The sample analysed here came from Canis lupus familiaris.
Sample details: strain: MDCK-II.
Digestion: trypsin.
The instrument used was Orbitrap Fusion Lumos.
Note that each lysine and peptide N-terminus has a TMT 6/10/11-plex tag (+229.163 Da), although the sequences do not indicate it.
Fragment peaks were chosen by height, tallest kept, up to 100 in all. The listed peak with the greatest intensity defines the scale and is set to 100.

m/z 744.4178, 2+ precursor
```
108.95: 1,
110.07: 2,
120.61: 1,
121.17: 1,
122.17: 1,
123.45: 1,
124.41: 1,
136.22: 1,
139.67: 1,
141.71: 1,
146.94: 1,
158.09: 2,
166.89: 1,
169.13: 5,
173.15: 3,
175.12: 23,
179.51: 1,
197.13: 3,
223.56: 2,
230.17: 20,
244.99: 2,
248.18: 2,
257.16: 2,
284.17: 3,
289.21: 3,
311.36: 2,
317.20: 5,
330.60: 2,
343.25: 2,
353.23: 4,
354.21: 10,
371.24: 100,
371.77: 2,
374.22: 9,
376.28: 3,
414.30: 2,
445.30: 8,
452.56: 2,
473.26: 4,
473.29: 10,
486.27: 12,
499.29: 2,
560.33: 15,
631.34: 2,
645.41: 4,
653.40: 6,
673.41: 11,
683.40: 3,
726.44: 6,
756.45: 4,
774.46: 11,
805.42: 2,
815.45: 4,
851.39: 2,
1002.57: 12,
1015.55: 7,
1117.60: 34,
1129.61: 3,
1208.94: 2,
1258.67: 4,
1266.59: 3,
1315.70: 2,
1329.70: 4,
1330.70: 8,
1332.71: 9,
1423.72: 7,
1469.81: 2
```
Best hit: SGVSITIDDPVR (prob. 0.99)
Elemental formula: C61[13C]4H111N16[15N]O22
Mass error: +1.1 ppm
Backbone bonds with an ion: 9 of 11
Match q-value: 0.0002
Order not shown by the fragments: I7-D8, P10-V11
Assigned peaks:
- y1-NH3, 158.09
- int. PV-CO, 169.13
- y1, 175.12
- int. PV, 197.13
- whole tag, 230.17
- y2-NH3, 257.16
- a1, 289.21
- b1, 317.20
- y3-H2O, 353.23
- y3-NH3, 354.21
- y3, 371.24
- b2, 374.22
- a3, 445.30
- b3, 473.29
- y4, 486.27
- b4, 560.33
- a5, 645.41
- b5, 673.41
- b6-H2O, 756.45
- b6, 774.46
- b8, 1002.57
- y9, 1015.55
- b9, 1117.60